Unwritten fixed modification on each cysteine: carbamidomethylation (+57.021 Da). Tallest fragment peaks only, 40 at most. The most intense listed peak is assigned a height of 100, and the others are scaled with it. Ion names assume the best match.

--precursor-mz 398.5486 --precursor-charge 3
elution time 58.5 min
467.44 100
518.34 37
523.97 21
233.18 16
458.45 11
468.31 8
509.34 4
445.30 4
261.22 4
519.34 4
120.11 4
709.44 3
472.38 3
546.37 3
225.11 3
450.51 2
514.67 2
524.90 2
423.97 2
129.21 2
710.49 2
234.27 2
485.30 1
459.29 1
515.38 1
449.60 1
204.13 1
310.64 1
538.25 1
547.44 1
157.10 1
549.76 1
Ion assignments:
y5: 445.30
y6: 546.37
y7: 709.44
y8 2+: 423.97
y9 2+: 467.44
y10 2+: 523.97
b2: 261.22
b4: 485.30
y9-H2O 2+: 458.45
a2: 233.18
y6 iso1: 547.44
y7 iso1: 710.49
Call: FISHYTAGIGK
Estimated confidence: almost certain
Not ruled out: none close
Formula: C56H84N14O15 | Cleavages seen: 6 of 10 | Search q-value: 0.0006 | Protein's organism: Bdellovibrio bacteriovorus | Order not shown by the fragments: A7-K11

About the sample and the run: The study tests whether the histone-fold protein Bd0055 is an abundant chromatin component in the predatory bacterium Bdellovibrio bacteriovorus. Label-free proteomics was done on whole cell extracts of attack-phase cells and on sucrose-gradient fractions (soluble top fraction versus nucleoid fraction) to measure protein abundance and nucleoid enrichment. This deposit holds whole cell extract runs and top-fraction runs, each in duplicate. Sample details: organism: Bdellovibrio bacteriovorus; material: cells; extract: sucrose gradient top fraction (soluble cytosolic proteins); method: LTQ Orbitrap Velos, CID, 120 min stepped gradient. Peptides were generated by digestion with trypsin. MS2 fragmentation method: CID. Expect fragment mass errors of up to 0.5 m/z.